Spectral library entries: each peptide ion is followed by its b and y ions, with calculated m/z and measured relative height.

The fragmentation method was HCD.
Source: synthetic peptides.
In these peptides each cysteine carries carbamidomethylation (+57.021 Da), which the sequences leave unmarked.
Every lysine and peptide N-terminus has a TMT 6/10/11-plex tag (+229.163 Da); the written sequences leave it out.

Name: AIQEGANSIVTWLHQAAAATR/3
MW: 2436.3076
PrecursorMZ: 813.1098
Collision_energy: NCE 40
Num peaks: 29
175.119 30 y1+
276.167 6 y2+
301.207 36 b1+
347.204 8 y3+
413.220 22 y8++
414.291 45 b2+
418.241 13 y4+
469.762 5 y9++
489.278 22 y5+
542.350 52 b3+
560.315 54 y6+
562.802 2 y10++
671.393 49 b4+
688.374 71 y7+
728.414 61 b5+
799.451 64 b6+
825.433 100 y8+
913.494 43 b7+
938.517 48 y9+
939.507 22 b15++
1000.526 73 b8+
1113.610 21 b9+
1124.596 28 y10+
1212.679 13 b10+
1225.644 38 y11+
1313.726 8 b11+
1324.712 23 y12+
1437.796 5 y13+
1524.828 2 y14+

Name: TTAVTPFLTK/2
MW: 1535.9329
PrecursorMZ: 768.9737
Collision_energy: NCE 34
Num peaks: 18
331.218 35 b1+
376.276 37 y1+
417.768 2 y5++
432.266 27 b2+
477.323 37 y2+
503.303 65 b3+
590.407 19 y3+
602.371 74 b4+
703.419 84 b5+
737.476 7 y4+
834.529 100 y5+
935.576 41 y6+
947.540 10 b7+
1034.645 16 y7+
1060.624 10 b8+
1105.682 10 y8+
1161.672 5 b9+
1206.729 11 y9+

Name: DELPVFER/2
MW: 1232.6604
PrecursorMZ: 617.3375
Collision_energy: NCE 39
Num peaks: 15
175.119 97 y1+
304.162 7 y2+
345.197 34 b1+
445.243 3 y7++
451.230 7 y3+
474.240 68 b2+
550.298 2 y4+
587.324 100 b3+
647.351 31 y5+
684.377 21 b4+
760.435 25 y6+
783.445 49 b5+
889.478 29 y7+
930.513 10 b6+
1059.556 8 b7+

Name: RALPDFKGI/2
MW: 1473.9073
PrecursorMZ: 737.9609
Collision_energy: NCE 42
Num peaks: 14
386.271 37 b1+
391.740 7 b5++
457.308 14 b2+
546.381 13 y3+
570.393 15 b3+
643.903 6 b7++
667.445 3 b4+
672.414 6 b8++
693.450 57 y4+
782.472 100 b5+
905.529 34 y6+
929.541 7 b6+
1018.613 8 y7+
1089.651 8 y8+

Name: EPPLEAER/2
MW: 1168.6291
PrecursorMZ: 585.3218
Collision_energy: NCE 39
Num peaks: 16
175.119 63 y1+
304.162 3 y2+
357.693 7 y6++
359.213 100 b1+
375.199 30 y3+
406.219 13 y7++
456.266 20 b2+
504.241 4 y4+
553.318 1 b3+
617.325 4 y5+
666.402 18 b4+
714.378 12 y6+
795.445 19 b5+
811.431 80 y7+
866.482 6 b6+
995.525 6 b7+

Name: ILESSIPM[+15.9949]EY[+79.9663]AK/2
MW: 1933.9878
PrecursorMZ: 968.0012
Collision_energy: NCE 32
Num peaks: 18
343.254 82 b1+
376.276 53 y1+
447.313 20 y2+
456.338 45 b2+
532.240 11 y6++
585.381 61 b3+
672.413 29 b4+
690.343 14 y3+
759.445 79 b5+
819.385 6 y4+
872.529 100 b6+
1063.473 52 y6+
1176.557 4 y7+
1245.660 2 b9+
1263.589 3 y8+
1350.621 6 y9+
1479.664 2 y10+
1592.748 4 y11+

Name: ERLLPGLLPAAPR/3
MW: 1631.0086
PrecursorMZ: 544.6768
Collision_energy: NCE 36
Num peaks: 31
175.119 48 y1+
256.153 29 y5++
258.161 15 b2++
272.172 8 y2+
312.695 3 y6++
314.703 5 b3++
343.209 5 y3+
359.213 5 b1+
371.245 6 b4++
414.246 13 y4+
419.771 3 b5++
446.274 2 y9++
448.282 14 b6++
504.824 35 b7++
511.299 100 y5+
561.366 38 b8++
609.892 9 b9++
624.383 13 y6+
628.398 7 b3+
637.409 4 y12++
645.411 23 b10++
680.929 13 b11++
729.456 7 b12++
741.482 3 b4+
794.488 7 y8+
891.541 21 y9+
895.556 9 b6+
1004.625 3 y10+
1008.640 19 b7+
1117.709 2 y11+
1121.724 12 b8+

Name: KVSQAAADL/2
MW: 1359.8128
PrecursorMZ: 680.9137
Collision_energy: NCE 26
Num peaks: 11
247.129 3 y2+
451.297 8 b4++
486.816 18 b5++
522.334 40 b6++
557.853 46 b7++
587.428 3 b1+
615.366 100 b8++
686.497 2 b2+
901.587 1 b4+
972.624 2 b5+
1043.661 1 b6+

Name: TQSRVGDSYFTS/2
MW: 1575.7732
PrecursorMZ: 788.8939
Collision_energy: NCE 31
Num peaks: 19
207.098 10 y2+
331.218 6 b1+
354.166 2 y3+
429.753 2 b6++
459.276 4 b2+
487.267 100 b7++
530.783 10 b8++
546.308 1 b3+
612.315 20 b9++
685.849 41 b10++
702.410 3 b4+
736.373 41 b11++
973.526 4 b7+
1031.479 1 y9+
1060.558 1 b8+
1118.511 2 y10+
1223.622 5 b9+
1246.570 4 y11+
1370.690 3 b10+

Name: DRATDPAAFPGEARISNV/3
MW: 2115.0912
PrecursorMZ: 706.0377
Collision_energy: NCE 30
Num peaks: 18
251.153 1 b2++
337.195 1 b4++
345.197 1 b1+
394.709 100 b5++
443.235 2 b6++
471.754 7 y9++
478.754 7 b7++
514.272 12 b8++
587.806 8 b9++
659.383 3 y6+
729.365 1 b12++
788.410 5 b5+
845.448 3 y8+
942.500 10 y9+
1027.537 2 b8+
1089.569 1 y10+
1174.605 1 b9+
1328.680 7 b11+

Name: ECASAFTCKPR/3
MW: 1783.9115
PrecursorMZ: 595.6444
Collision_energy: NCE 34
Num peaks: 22
175.119 51 y1+
272.172 65 y2+
315.218 10 y3++
359.213 47 b1+
395.234 15 y4++
445.758 21 y5++
519.243 17 b2+
554.810 15 y7++
598.326 24 y8++
629.430 7 y3+
633.845 24 y9++
677.313 35 b4+
713.860 88 y10++
748.350 85 b5+
757.381 100 b9++
789.460 20 y4+
805.907 46 b10++
890.508 25 y5+
895.418 23 b6+
996.466 7 b7+
1037.576 10 y6+
1195.646 10 y8+